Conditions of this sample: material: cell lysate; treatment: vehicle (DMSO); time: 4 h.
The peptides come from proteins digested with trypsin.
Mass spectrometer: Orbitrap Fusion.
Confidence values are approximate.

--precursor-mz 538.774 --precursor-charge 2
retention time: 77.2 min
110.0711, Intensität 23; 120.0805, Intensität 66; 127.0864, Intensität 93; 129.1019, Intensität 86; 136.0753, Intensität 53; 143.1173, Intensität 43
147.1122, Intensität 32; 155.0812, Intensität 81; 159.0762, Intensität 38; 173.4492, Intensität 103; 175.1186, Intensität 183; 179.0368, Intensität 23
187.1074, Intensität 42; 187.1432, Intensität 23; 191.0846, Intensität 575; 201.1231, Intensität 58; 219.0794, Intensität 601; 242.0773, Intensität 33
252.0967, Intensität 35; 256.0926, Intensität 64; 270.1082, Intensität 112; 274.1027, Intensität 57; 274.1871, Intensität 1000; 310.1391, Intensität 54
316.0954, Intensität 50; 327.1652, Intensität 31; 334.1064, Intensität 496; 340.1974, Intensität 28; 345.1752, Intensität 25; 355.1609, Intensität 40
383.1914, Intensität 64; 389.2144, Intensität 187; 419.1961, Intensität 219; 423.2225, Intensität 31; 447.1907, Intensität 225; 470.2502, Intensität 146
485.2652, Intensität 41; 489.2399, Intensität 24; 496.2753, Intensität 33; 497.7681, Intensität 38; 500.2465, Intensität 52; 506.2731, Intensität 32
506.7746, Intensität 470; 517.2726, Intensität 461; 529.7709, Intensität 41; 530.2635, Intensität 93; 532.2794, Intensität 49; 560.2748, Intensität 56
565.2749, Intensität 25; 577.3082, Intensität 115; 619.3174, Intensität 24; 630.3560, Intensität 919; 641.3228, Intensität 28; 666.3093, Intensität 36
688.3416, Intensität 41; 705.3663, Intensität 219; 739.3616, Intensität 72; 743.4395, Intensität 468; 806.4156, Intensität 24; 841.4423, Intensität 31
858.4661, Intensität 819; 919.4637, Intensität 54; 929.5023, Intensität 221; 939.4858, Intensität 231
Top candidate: M[Oxidation]ADILQDVR, 99%
Modified residues: oxidation on M1
Formula: C44H77N13O16S
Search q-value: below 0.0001
Observed mass: 1075.533 Da
Identified fragments: 155.0812 (b2-CH4SO) | 175.1186 (y1) | 191.0846 (a2) | 219.0794 (b2) | 270.1082 (b3-CH4SO) | 274.1871 (y2) | 316.0954 (b3-H2O) | 334.1064 (b3) | 383.1914 (b4-CH4SO) | 389.2144 (y3) | 419.1961 (a4) | 447.1907 (b4) | 496.2753 (b5-CH4SO) | 500.2465 (y4-NH3) | 506.7746 (prec-CH4SO^2) | 517.2726 (y4) | 529.7709 (prec-H2O^2) | 530.2635 (prec-NH3^2) | 532.2794 (a5) | 560.2748 (b5) | 630.3560 (y5) | 739.3616 (b7-CH4SO) | 743.4395 (y6) | 841.4423 (y7-NH3) | 858.4661 (y7) | 929.5023 (y8)